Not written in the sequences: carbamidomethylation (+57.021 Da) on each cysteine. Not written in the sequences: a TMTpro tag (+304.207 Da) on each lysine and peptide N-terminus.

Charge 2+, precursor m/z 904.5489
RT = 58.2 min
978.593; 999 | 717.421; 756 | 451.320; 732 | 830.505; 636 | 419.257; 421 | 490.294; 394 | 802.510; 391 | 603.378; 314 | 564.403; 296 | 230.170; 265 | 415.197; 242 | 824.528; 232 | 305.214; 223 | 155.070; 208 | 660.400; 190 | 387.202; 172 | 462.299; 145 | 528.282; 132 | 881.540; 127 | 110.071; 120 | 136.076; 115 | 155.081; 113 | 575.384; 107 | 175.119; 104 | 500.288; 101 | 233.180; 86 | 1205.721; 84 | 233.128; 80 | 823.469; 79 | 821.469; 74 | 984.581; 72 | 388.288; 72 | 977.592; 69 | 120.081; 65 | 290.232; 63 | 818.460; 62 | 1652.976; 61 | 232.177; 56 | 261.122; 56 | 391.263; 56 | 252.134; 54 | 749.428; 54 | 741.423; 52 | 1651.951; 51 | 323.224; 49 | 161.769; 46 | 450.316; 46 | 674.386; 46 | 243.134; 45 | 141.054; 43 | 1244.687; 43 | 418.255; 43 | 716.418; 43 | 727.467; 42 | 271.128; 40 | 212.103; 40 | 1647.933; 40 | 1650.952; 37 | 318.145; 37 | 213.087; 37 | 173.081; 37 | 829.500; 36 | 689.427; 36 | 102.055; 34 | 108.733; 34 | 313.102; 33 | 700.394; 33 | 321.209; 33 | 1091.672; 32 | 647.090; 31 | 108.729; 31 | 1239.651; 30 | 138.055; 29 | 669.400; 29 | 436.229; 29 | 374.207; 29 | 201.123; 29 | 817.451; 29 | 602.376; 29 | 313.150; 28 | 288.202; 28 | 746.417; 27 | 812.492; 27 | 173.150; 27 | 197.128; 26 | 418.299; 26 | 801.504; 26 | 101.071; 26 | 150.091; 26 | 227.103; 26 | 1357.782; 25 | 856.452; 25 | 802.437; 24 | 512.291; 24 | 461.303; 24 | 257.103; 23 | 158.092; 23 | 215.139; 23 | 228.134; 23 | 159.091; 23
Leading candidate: NALGGLPGPYIK 99%
PTMs: only the fixed ones
Formula: C72[13C]14H140N16[15N]4O21
Monoisotopic mass: 1807.0853 Da
Bonds covered: 11 of 11
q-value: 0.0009
Protein match: Inosine triphosphate pyrophosphatase (ITPA, Q9BY32)
Residues: 78-89
Organism: Homo sapiens
Termini: one end was not made by the enzyme
Order not shown by the fragments: none
Assigned peaks: 451.320 = y1 | 564.403 = y2 | 727.467 = y3 | 824.528 = y4 | 881.540 = y5 | 978.593 = y6 | 1091.672 = y7 | 1205.721 = y9 | 419.257 = b1 | 490.294 = b2 | 603.378 = b3 | 660.400 = b4 | 717.421 = b5 | 830.505 = b6 | 984.581 = b8 | 1244.687 = b10 | 1357.782 = b11 | 700.394 = b5-NH3 | 812.492 = b6-H2O | 391.263 = a1 | 462.299 = a2 | 575.384 = a3 | 689.427 = a5 | 802.510 = a6 | 155.081 = internal-PG | 228.134 = internal-LGG | 233.128 = internal-PY-CO | 252.134 = internal-PGP | 261.122 = internal-PY | 318.145 = internal-GPY | 374.207 = internal-PYI | 415.197 = internal-PGPY | 528.282 = internal-PGPYI | 136.076 = immonium Y | 305.214 = whole tag

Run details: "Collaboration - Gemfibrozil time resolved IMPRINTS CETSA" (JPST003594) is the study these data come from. Organism of origin: Homo sapiens. Sample details: strain: PC3; fraction: 18. enzyme=trypsin. Instrument: Q Exactive, HCD.